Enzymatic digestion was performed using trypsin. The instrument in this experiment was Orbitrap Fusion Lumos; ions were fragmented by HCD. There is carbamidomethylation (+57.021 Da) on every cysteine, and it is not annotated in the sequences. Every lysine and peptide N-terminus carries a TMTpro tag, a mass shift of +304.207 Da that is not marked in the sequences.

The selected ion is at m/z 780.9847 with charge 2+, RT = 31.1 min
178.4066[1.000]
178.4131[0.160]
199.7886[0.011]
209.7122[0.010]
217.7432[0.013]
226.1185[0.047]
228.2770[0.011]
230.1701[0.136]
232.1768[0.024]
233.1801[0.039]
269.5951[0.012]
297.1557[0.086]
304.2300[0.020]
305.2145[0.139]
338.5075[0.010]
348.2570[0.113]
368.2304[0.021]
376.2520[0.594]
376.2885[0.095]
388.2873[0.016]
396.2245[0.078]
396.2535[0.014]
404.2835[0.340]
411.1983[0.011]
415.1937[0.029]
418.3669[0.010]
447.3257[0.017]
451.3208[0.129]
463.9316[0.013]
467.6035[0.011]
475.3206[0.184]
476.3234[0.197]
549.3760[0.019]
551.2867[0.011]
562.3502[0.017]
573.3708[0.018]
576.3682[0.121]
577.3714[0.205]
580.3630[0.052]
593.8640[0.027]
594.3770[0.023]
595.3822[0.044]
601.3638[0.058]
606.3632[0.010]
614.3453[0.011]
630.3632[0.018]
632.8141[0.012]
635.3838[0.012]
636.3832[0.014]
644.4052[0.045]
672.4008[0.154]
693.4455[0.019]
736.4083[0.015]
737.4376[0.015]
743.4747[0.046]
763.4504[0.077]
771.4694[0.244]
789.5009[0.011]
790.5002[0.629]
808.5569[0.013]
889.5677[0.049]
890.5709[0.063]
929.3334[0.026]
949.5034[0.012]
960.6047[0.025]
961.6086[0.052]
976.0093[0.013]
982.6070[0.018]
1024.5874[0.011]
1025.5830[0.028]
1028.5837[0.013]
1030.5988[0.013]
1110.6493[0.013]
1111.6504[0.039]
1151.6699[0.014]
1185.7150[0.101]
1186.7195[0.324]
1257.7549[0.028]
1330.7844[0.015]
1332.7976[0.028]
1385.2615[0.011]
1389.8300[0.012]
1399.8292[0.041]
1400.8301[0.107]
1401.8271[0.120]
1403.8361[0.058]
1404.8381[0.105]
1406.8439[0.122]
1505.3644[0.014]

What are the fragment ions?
{"y1+": 451.32, "y2+": 580.36, "y3+": 693.45, "y4+": 790.50, "y5+": 889.57, "y6+": 960.60, "y8+": 1185.72, "b1+": 376.25, "b3+": 601.36, "b4+": 672.40, "b5+": 771.47, "b8+": 1110.65, "y2-H2O+": 562.35, "a1+": 348.26, "a3+": 573.37, "a4+": 644.41, "a5+": 743.47, "internal PQA": 297.16, "internal PQAV": 396.22, "internal PQAVPL": 606.36, "tag ion": 305.21}

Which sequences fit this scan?
#1 APQAVPLEK	99%